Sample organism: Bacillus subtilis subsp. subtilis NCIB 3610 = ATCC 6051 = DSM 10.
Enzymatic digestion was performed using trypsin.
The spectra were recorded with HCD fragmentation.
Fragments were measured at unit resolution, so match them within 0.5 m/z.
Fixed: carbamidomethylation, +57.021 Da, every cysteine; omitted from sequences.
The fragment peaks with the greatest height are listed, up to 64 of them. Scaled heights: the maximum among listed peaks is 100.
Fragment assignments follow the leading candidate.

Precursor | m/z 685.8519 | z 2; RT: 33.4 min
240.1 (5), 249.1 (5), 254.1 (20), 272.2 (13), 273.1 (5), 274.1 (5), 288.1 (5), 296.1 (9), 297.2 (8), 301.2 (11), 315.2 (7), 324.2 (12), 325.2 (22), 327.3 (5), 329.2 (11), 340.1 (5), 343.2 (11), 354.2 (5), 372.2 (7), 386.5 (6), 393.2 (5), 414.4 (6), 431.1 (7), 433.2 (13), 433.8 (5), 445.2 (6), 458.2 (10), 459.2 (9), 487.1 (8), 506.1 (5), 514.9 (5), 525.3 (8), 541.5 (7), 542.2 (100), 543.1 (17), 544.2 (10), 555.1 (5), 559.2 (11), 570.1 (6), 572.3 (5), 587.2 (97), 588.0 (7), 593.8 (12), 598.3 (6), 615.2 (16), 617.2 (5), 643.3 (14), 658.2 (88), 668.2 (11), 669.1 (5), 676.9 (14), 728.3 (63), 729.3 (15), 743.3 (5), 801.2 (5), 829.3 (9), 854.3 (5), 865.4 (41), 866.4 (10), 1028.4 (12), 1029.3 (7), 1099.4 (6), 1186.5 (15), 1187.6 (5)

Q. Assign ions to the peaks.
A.
y2	274.1
y4	445.2
y5	542.2
y6	728.3
y7	865.4
y7²⁺	433.2
y8	1028.4
y8²⁺	514.9
y9	1099.4
y10	1186.5
y10²⁺	593.8
b3	272.2
b4	343.2
b5	506.1
b6	643.3
b7	829.3
y5-NH3	525.3
b3-H2O	254.1
b4-H2O	325.2
a4	315.2
precursor-H2O²⁺	676.9
y5 M+1	543.1
y6 M+1	729.3
y7 M+1	866.4
y8 M+1	1029.3
y10 M+1	1187.6

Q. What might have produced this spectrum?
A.
* ALSAYHWPGNVR, probability 99%

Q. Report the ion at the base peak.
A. m/z 542.2 is identified as y5, representing the last 5 residues (PGNVR), charge 1+.

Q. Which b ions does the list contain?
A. b3, b4, b5, b6 and b7.